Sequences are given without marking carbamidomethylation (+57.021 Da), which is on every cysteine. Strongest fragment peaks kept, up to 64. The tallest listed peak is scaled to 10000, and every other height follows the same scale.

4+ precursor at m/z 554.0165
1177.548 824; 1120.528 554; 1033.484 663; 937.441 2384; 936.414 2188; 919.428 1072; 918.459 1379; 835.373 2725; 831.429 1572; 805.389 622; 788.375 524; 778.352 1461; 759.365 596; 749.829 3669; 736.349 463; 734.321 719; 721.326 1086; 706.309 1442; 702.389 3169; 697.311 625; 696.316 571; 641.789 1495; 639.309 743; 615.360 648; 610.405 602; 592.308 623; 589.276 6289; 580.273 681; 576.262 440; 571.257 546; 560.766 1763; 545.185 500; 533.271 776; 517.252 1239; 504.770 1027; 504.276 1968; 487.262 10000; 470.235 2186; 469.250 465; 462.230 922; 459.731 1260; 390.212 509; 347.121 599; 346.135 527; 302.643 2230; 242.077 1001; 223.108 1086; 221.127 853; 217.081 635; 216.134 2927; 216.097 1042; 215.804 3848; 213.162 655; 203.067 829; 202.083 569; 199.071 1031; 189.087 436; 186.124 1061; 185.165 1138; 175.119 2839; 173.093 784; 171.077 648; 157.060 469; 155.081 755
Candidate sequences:
1) SKTFQSGSNVGSDSESKPTNR [99%]
Elemental formula: C89H145N29O37; Theoretical neutral mass: 2212.0356 Da; Mass error: +0.6 ppm; Intensity explained: 56%; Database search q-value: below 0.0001; Protein's organism: Echinococcus multilocularis; Residues the ladder does not order: S1-K2, T3-Q5, S6-G7, S8-N9, T19-N20
Interpreted peaks:
175.119: y(1)
189.087: internal SE-CO
199.071: internal SE-H2O
202.083: internal SN
203.067: internal SD
216.097: internal QS
216.134: b(2)
217.081: internal SE
346.135: internal SGSN
347.121: internal GSDS
390.212: y(3)
459.731: y(8)++
469.250: y(4)-H2O
470.235: y(4)-NH3
487.262: y(4)
517.252: y(9)++
560.766: y(10)++
576.262: b(17)+++
580.273: y(11)-H2O++
589.276: y(11)++
592.308: b(5)
615.360: y(5)
702.389: y(6)
736.349: b(7)
805.389: b(8)-H2O
831.429: y(7)
918.459: y(8)
919.428: b(9)-H2O
937.441: b(9)
1033.484: y(9)
1120.528: y(10)
1177.548: y(11)

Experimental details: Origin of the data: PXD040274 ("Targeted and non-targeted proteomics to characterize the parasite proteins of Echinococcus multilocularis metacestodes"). The sample was taken from Echinococcus multilocularis. Conditions of this sample: material: metacestode vesicle tissue; method: nanoLC C18, Q Exactive, data-dependent label-free. Digestion: trypsin. Which fragmentation method? HCD.